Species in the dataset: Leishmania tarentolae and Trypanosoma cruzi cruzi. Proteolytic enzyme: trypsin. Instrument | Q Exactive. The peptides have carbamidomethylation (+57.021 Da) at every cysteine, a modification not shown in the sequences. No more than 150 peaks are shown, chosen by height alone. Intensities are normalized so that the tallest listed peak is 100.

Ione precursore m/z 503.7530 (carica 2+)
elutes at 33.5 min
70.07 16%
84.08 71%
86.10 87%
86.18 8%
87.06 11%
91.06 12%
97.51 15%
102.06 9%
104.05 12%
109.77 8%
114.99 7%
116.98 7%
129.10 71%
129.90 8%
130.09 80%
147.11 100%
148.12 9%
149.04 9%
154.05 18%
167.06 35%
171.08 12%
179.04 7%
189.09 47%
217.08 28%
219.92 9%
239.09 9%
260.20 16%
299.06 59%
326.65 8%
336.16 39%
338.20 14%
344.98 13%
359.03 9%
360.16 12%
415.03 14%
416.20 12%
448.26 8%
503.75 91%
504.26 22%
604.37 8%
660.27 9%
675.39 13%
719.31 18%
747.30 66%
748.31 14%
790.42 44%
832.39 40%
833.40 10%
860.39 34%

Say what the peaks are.
* 147.11 = y1 +K
* 260.20 = y2 +I
* 448.26 = y4 +GM
* 675.39 = y6 +AR
* 338.20 = y6++
* 790.42 = y7 +D
* 217.08 = b2 +SE
* 747.30 = b7
* 860.39 = b8 +I
* 129.10 = y1-H2O
* 130.09 = y1-NH3
* 189.09 = a2
* 719.31 = a7
* 832.39 = a8
* 503.75 = prec++
* 416.20 = internal-ARGM
* 84.08 = K-NH3 immonium
* 86.10 = L/I immonium
* 102.06 = E immonium
* 104.05 = M immonium
* 148.12 = y1 13C
* 504.26 = prec++ 13C
* 748.31 = b7 13C
* 833.40 = a8 13C

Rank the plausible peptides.
1. SEDARGMIK (99%)

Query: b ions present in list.
b2, b7 and b8.

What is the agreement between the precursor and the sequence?
Referenced to the computed m/z of 503.7529, the error is +0.1 ppm.

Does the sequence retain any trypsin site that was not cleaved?
1 found, after R5.